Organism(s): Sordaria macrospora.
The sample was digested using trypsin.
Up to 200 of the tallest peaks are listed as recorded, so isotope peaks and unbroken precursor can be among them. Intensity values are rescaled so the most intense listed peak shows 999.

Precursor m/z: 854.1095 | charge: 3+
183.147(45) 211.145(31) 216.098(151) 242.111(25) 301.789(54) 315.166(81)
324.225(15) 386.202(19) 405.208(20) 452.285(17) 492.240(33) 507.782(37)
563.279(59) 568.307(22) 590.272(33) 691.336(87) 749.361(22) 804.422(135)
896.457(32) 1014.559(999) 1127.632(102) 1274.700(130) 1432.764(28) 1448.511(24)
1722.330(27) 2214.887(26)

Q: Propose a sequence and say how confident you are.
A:
1. TNVASIYFMTSAFLPLLQASTER, 99%

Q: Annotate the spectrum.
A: 405.208: y3 +TER, 492.240: y4 +S, 563.279: y5 +A, 691.336: y6 +Q, 804.422: y7 +L, 1014.559: y9 +PL, 507.782: y9++, 1127.632: y10 +L, 1274.700: y11 +F, 1432.764: y13 +SA, 216.098: b2 +TN, 315.166: b3 +V, 386.202: b4 +A, 896.457: b8, 568.307: b6-H2O, 183.147: int. LP-CO, 211.145: int. LP, 452.285: int. PLLQ

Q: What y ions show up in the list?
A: y3, y4, y5, y6, y7, y9, y10, y11 and y13.

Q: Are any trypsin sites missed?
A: The peptide contains none.